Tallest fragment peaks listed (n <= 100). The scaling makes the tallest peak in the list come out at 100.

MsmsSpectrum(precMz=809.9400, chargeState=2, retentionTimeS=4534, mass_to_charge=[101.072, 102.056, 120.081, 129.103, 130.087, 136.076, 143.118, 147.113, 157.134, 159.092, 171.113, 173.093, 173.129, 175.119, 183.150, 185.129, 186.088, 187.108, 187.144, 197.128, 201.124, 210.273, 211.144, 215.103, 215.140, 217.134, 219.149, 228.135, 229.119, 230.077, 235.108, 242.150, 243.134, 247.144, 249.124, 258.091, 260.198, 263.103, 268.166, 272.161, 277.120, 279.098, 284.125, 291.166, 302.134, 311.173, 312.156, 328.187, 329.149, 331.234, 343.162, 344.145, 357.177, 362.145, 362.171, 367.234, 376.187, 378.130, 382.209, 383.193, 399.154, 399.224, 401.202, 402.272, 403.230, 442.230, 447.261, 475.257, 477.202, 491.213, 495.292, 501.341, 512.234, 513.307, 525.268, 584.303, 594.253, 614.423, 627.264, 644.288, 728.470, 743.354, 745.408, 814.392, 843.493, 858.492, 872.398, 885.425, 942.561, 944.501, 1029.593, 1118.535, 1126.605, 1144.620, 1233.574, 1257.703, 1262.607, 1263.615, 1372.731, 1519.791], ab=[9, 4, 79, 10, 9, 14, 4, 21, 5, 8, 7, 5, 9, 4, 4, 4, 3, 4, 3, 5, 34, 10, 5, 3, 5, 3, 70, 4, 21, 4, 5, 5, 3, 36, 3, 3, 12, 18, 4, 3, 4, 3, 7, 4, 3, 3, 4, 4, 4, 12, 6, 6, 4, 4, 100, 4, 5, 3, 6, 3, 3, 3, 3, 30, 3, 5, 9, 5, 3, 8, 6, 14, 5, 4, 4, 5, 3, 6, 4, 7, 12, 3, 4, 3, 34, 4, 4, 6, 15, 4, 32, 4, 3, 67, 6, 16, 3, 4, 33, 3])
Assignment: VFDIDSVDNLVAAIK
Est. probability: 0.99
Could also be: none
Modified residues: none
Elemental formula: C73H119N17O24
Mass error: +2.5 ppm
Matched intensity: 76%
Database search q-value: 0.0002
From protein: VWFA domain-containing protein (LOC116307829, A0A6P8J883)
Protein positions: 273-287
Observed mass: 1617.865 Da
Order not shown by the fragments: none
Annotated peaks: 120.081: F immonium; 129.103: y1-H2O; 130.087: y1-NH3; 143.118: VA-CO internal; 147.113: y1; 157.134: AI-CO internal; 171.113: VA internal; 185.129: AI internal; 187.108: SV internal; 201.124: DI-CO internal; 215.103: VD internal; 219.149: a2; 228.135: NL internal; 229.119: DI internal; 230.077: DN internal; 235.108: FD-CO internal; 242.150: VAA internal; 247.144: b2; 260.198: y2; 263.103: FD internal; 284.125: DSV-H2O internal; 302.134: DSV internal; 331.234: y3; 343.162: DNL internal; 344.145: DID internal; 362.171: b3; 376.187: FDI internal; 402.272: y4; 442.230: VDNL internal; 447.261: a4; 475.257: b4; 491.213: FDID internal; 501.341: y5; 614.423: y6; 728.470: y7; 843.493: y8; 942.561: y9; 1029.593: y10; 1118.535: b10; 1126.605: y11-H2O; 1144.620: y11; 1257.703: y12; 1372.731: y13; 1519.791: y14

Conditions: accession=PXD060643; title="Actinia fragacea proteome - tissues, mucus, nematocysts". Source organism: Actinia fragacea. The sample: extract: SDT buffer protein extract, trypsin digest. Protease: trypsin. Fragmentation was carried out by HCD, with Q Exactive HF as the instrument.